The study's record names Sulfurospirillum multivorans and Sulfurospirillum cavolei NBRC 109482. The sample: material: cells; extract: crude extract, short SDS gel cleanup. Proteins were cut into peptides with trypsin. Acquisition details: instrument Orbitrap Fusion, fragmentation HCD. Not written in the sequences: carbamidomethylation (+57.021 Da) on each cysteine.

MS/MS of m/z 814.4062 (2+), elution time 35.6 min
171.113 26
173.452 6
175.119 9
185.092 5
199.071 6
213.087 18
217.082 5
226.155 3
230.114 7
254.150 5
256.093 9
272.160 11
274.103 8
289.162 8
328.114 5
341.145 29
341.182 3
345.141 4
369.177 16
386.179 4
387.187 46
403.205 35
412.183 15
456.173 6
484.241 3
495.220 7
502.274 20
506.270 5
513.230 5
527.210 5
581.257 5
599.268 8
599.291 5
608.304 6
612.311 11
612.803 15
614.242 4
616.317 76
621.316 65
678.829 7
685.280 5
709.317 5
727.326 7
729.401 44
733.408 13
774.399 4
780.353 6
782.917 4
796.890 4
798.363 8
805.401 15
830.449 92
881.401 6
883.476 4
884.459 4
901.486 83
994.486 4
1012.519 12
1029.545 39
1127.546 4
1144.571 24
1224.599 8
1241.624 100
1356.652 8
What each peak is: b2+ = 171.113 | y1+ = 175.119 | internal DP-CO = 185.092 | internal TD-H2O = 199.071 | internal DP = 213.087 | internal TD = 217.082 | b3-H2O+ = 254.150 | internal GTD-H2O = 256.093 | b3+ = 272.160 | internal GTD = 274.103 | y2+ = 289.162 | internal DPD = 328.114 | internal PDQ = 341.145 | b4-H2O+ = 369.177 | y3-NH3+ = 386.179 | b4+ = 387.187 | y3+ = 403.205 | internal PDQA = 412.183 | internal DPDQ = 456.173 | b5+ = 484.241 | y4+ = 502.274 | y9-H2O++ = 506.270 | internal PDQAT = 513.230 | b6-H2O+ = 581.257 | b6+ = 599.268 | y5-NH3+ = 599.291 | y11-H2O++ = 612.311 | y11-NH3++ = 612.803 | y5+ = 616.317 | y11++ = 621.316 | y12++ = 678.829 | b7-H2O+ = 709.317 | b7+ = 727.326 | y6+ = 729.401 | b8-H2O+ = 780.353 | b8+ = 798.363 | prec-H2O++ = 805.401 | y7+ = 830.449 | b9-H2O+ = 881.401 | y8-H2O+ = 883.476 | y8-NH3+ = 884.459 | y8+ = 901.486 | b10-H2O+ = 994.486 | y9-NH3+ = 1012.519 | y9+ = 1029.545 | y10-NH3+ = 1127.546 | y10+ = 1144.571 | y11-NH3+ = 1224.599 | y11+ = 1241.624 | y12+ = 1356.652
Best match: IGTDPDQATINVNNR
Confidence in the match: 0.99
Monoisotopic mass: 1626.7962 Da
Precursor error: +1.0 ppm
Explained intensity: 93%
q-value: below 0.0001
Source protein: RND efflux system, inner membrane transporter CmeB (SMUL_1360, A0AA86AKY8)
Position in protein: 97-111
Protein's organism: Sulfurospirillum multivorans
Residues whose order the peaks leave open: I1-G2